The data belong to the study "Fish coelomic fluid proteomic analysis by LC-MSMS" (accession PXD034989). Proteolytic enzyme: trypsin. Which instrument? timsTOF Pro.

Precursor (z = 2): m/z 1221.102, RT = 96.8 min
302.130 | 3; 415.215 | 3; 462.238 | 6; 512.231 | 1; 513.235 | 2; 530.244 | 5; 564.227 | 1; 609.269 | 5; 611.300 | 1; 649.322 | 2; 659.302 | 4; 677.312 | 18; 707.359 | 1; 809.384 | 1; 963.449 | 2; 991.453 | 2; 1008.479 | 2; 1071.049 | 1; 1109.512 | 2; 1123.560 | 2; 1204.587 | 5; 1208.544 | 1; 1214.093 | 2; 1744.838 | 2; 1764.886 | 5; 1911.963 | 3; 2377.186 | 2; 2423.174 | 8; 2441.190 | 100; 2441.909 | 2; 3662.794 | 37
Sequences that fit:
#1 TAELDFPSFTIPLTDLAM(ox)PSMK	0.90
PTMs: oxidation on M18; Intensity explained: 72%; Bond coverage: 8 of 21; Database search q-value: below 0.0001; Residues the ladder does not order: T1-E3, P7-F9, I11-A17, P19-K22
Peak assignments: 302.130 b3, 415.215 b4, 462.238 y4, 512.231 b5-H2O, 530.244 b5, 609.269 y5, 649.322 a6, 659.302 b6-H2O, 677.312 b6, 991.453 y9-H2O, 1008.479 b9, 1109.512 b10, 1204.587 b11-H2O, 1764.886 y16, 1911.963 y17, 2441.190 prec